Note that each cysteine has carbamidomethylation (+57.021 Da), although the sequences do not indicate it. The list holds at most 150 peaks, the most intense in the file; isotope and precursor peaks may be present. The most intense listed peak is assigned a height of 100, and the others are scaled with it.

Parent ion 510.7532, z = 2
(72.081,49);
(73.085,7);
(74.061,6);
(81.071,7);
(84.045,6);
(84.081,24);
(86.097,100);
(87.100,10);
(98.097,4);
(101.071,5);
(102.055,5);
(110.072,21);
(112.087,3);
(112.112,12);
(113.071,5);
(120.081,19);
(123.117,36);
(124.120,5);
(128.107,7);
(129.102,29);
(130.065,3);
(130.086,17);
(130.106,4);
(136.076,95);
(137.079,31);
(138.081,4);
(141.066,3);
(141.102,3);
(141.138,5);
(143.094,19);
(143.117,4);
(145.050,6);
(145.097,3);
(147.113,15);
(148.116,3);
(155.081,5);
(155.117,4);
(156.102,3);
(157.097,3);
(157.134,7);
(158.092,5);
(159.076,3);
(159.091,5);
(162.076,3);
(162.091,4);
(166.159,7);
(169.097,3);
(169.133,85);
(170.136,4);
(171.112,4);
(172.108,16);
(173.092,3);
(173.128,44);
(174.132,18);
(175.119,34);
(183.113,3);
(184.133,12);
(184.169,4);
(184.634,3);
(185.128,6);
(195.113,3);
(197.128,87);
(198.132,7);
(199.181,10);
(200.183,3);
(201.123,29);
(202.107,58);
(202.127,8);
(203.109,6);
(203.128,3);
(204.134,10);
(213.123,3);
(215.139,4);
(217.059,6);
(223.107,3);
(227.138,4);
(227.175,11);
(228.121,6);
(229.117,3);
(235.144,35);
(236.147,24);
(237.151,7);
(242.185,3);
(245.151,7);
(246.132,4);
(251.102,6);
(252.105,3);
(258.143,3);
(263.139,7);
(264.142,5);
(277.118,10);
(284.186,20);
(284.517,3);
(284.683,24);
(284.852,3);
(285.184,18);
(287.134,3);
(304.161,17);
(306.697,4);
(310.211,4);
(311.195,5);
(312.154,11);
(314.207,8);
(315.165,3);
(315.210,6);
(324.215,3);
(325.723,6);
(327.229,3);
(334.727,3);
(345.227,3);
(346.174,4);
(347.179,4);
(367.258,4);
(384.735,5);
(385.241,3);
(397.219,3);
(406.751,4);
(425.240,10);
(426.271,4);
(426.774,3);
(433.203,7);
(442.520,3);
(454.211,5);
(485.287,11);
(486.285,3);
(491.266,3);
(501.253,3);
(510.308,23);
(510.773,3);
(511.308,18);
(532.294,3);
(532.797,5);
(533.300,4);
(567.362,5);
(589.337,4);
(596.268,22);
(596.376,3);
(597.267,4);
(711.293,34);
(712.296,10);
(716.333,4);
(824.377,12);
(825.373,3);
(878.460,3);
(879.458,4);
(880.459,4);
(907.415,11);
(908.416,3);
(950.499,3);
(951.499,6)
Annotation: none made
Assignment: not identified

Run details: The analysed material came from Mus musculus. Recorded for this sample: strain: C57BL/6; material: jejunum enterocytes. enzyme=trypsin. Ion dissociation was performed by HCD.